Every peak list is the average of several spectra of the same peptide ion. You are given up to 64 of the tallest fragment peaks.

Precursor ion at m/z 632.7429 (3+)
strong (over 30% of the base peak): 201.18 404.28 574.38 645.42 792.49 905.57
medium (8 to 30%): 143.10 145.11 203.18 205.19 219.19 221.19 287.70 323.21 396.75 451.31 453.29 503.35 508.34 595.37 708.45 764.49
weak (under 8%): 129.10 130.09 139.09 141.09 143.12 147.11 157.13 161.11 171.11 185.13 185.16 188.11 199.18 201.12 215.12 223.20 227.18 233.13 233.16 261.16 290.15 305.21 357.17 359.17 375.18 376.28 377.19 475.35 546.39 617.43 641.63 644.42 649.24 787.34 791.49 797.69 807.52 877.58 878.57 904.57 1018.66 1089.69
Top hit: (+304.21)-VVAAFLLAVLSGK(+304.21)
Estimated confidence: firm, 99%
Lower-ranked matches: nothing close
Formula: C76[13C]14H154N20[15N]2O21 | Calculated monoisotopic mass: 1895.2069 Da | Backbone bonds with an ion: 12 of 12
Peaks accounted for: {"int(VA-CO)": 143.12, "int(LA-CO)": 157.13, "int(VA)": 171.11, "int(LA)": 185.13, "int(LL-CO)": 199.18, "int(LS)": 201.12, "int(LL)": 227.18, "int(FL-CO)": 233.16, "int(FL)": 261.16, "int(AAF)": 290.15, "cleaved tag": 305.21, "a(1)": 376.28, "b(1)": 404.28, "y(1)": 451.31, "a(2)": 475.35, "b(2)": 503.35, "y(2)": 508.34, "a(3)": 546.39, "b(3)": 574.38, "y(3)": 595.37, "a(4)": 617.43, "b(4)": 645.42, "y(4)": 708.45, "a(5)": 764.49, "b(5)": 792.49, "y(5)": 807.52, "a(6)": 877.58, "b(6)": 905.57, "b(7)": 1018.66, "b(8)": 1089.69}

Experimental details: Taxonomy: Arabidopsis thaliana. The fragments were produced by HCD.